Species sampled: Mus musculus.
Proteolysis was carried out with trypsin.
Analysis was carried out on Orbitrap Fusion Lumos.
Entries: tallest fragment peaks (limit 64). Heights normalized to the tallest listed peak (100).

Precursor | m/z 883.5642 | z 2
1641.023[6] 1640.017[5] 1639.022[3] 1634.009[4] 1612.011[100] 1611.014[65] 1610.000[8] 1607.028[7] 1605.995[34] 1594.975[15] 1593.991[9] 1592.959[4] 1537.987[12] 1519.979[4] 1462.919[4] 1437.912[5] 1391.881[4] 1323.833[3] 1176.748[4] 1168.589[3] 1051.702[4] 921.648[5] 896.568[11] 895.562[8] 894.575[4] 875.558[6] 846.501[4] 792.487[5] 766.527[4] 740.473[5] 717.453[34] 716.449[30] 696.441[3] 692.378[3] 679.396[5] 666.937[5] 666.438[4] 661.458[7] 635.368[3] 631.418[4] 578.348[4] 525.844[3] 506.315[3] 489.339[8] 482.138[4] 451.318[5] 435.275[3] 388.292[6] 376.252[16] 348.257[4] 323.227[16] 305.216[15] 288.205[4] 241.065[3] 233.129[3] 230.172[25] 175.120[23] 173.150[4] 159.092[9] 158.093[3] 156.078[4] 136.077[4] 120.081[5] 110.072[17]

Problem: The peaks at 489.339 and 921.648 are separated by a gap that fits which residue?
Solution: Gap of 432.309 observed, consistent with residue mass 432.302 for lysine (K) with a TMTpro tag.

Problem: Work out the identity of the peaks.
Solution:
175.120	y(1) +R
288.205	y(2) +L
435.275	y(3) +F
506.315	y(4) +A
716.449	y(6) +PL
376.252	b(1) +[TMTpro]-A
489.339	b(2) +L
921.648	b(3) +K[TMTpro]
666.438	b(7)^2+
158.093	y(1)-NH3
348.257	a(1)
120.081	F immonium
305.216	whole tag
666.937	b(7)^2+ 13C

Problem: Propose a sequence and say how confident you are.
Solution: [TMTpro]-ALK[TMTpro]EPLAFLR
Certainty: 0.99

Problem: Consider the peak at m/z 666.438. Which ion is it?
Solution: For m/z 666.438, the assignment is b(7)^2+: the first 7 residues (ALKEPLA), charge 2+.

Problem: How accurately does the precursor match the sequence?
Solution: The error is +1.5 ppm relative to the theoretical m/z of 883.5628.

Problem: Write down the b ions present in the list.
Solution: b1, b2, b3 and b7.